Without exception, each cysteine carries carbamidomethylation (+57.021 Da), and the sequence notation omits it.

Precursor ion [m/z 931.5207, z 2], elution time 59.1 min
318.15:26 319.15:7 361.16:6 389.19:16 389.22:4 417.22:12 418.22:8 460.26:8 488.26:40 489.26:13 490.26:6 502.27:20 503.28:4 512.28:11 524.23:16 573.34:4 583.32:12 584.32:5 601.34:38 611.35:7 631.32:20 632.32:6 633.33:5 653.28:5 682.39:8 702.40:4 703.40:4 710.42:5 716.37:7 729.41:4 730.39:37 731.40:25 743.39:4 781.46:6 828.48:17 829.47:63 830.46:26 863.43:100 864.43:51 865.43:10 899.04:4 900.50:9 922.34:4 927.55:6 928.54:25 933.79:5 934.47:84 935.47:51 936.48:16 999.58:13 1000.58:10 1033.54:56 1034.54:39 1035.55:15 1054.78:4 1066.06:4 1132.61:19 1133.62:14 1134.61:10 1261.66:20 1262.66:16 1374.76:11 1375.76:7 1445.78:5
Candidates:
1. FAVVALQ(deam)VVAPLEYWR (good, 95%)
Modifications: deamidation on Q7; Error: +7.0 ppm; Intensity explained: 78%; Bond coverage: 11 of 15; Neutral mass: 1861.027 Da; Order not shown by the fragments: F1-V3, P11-L12, W15-R16
Peak assignments: b3 at 318.15 | y2 at 361.16 | a4 at 389.19 | b4 at 417.22 | a5 at 460.26 | b5 at 488.26 | b5 13C at 489.26 | y3 at 524.23 | a6 at 573.34 | b6-H2O at 583.32 | b6 at 601.34 | y10++ at 631.32 | y4 at 653.28 | a7 at 702.40 | b7 at 730.39 | b8 at 829.47 | b8 13C at 830.46 | y6 at 863.43 | y6 13C at 864.43 | a9 at 900.50 | b9 at 928.54 | y7 at 934.47 | y7 13C at 935.47 | b10 at 999.58 | b10 13C at 1000.58 | y8 at 1033.54 | y8 13C at 1034.54 | y9 at 1132.61 | y9 13C at 1133.62 | y10 at 1261.66 | y10 13C at 1262.66 | y11 at 1374.76 | y11 13C at 1375.76 | y12 at 1445.78

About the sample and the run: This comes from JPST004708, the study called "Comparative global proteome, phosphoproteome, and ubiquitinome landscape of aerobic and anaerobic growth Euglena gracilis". The biological source of the sample is Euglena gracilis. Sample conditions: strain: NIES-48; material: cells; treatment: anaerobic (sealed, dark, no shaking, 2 days); medium: nitrogen-free modified Cramer-Myers medium pH 3.5; extract: K-epsilon-GG ubiquitin remnant peptide enrichment; method: timsTOF HT, 60 min gradient, DDA. The peptides come from proteins digested with trypsin. Fragment tolerance: 0.5 m/z.